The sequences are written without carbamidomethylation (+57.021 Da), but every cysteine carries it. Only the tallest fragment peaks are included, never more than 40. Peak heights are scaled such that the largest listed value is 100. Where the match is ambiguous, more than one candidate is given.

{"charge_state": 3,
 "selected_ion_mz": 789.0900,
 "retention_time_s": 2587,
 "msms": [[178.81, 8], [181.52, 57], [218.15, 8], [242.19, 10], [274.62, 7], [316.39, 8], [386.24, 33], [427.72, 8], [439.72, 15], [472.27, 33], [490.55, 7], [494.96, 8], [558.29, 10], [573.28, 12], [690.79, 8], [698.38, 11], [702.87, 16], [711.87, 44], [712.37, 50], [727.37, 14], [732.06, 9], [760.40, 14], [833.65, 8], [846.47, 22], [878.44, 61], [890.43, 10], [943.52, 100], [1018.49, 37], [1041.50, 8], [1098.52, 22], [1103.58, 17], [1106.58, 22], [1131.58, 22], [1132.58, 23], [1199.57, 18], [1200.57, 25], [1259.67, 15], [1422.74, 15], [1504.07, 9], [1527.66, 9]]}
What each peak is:
- y(2)+, 218.15
- y(4)+, 386.24
- y(8)+, 846.47
- y(9)+, 943.52
- y(9)++, 472.27
- y(10)+, 1106.58
- b(6)+, 727.37
- b(7)+, 890.43
- b(8)+, 1018.49
- b(9)+, 1131.58
- b(10)+, 1259.67
- b(11)+, 1422.74
- b(11)++, 711.87
- b(12)++, 760.40
- b(11)-H2O++, 702.87
- a(9)+, 1103.58
- internal IK, 242.19
- internal PPYLS, 558.29
- b(11)++ iso1, 712.37
- b(9)+ iso1, 1132.58
ID: RIVDENYQIKYPPYLSPAAK
Confidence: 90%
Modified residues: none; Chemical formula: C110H169N27O31; Precursor mass error: +0.2 ppm; Intensity explained: 62%; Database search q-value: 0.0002

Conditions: The sample was taken from Chlamydomonas reinhardtii. The study determines the structure of retrograde intraflagellar transport trains in Chlamydomonas cilia using cryo-electron tomography and in situ cross-linking mass spectrometry. Cilia from a temperature-sensitive dynein-2 mutant, shifted to the restrictive temperature to enrich retrograde trains, were cross-linked with DSSO during deciliation. Size-exclusion fractions of the digest were analysed by LC-MS in two independent preparations. The sample: strain: CC-4422 (dhc1b-3, mt+); genotype: dhc1b-3 temperature-sensitive dynein-2 heavy chain mutant; material: cilia; treatment: 34 °C for 10 hours, in situ DSSO cross-linking; medium: Tris-acetate-phosphate (TAP); extract: DSSO cross-linked peptides, size exclusion chromatography fraction; fraction: SEC C4. The digest was prepared with trypsin. MS used: Orbitrap Eclipse.